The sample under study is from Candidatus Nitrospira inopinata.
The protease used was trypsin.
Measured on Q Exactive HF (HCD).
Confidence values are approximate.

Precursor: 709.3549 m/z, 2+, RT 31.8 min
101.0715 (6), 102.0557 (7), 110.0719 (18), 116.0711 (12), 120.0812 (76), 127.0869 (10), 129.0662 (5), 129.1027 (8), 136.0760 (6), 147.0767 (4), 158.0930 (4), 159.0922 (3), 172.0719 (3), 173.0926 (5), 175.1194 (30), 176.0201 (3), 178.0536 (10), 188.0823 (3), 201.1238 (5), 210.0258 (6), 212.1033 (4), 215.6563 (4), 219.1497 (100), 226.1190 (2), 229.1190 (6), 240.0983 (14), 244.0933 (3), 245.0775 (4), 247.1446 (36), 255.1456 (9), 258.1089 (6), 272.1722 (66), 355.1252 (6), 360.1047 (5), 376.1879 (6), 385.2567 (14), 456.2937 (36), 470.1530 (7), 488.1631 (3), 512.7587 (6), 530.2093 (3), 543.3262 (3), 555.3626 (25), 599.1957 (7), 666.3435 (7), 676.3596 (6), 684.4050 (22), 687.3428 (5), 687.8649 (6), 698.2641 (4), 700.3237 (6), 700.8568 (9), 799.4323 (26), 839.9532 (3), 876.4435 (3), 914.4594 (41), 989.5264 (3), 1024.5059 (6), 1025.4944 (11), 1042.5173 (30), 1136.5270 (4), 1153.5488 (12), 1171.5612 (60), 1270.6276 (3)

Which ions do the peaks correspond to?
a2 (219.1497), imm(F) (120.0812), y2 (272.1722), y10 (1171.5612), y8 (914.4594), y4 (456.2937), b2 (247.1446), y9 (1042.5173), y1 (175.1194), y7 (799.4323), y5 (555.3626), y6 (684.4050), internal EQ-H2O (240.0983), y3 (385.2567), y10-H2O (1153.5488), y9-NH3 (1025.4944), y2-NH3 (255.1456), imm(E) (102.0557), y9-H2O (1024.5059), internal EQ (258.1089), b3 (376.1879), y9-H2O++ (512.7587), imm(Q) (101.0715), internal VE (229.1190), internal VE-CO (201.1238), internal DDE (360.1047), internal DE (245.0775), y1-NH3 (158.0930), internal QD (244.0933), y11 (1270.6276), internal EQDD (488.1631)

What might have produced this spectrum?
FVEQDDEVAIPR
Confidence: secure
Also possible: none in contention

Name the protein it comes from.
histidine kinase (NITINOP_1175, A0A0S4KUP7), residues 671 to 682.

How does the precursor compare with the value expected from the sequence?
The expected m/z is 709.3515, making the error +4.7 ppm.

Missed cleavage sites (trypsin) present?
No.

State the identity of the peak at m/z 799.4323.
m/z 799.4323: y7, the last 7 residues (DEVAIPR), charge 1+.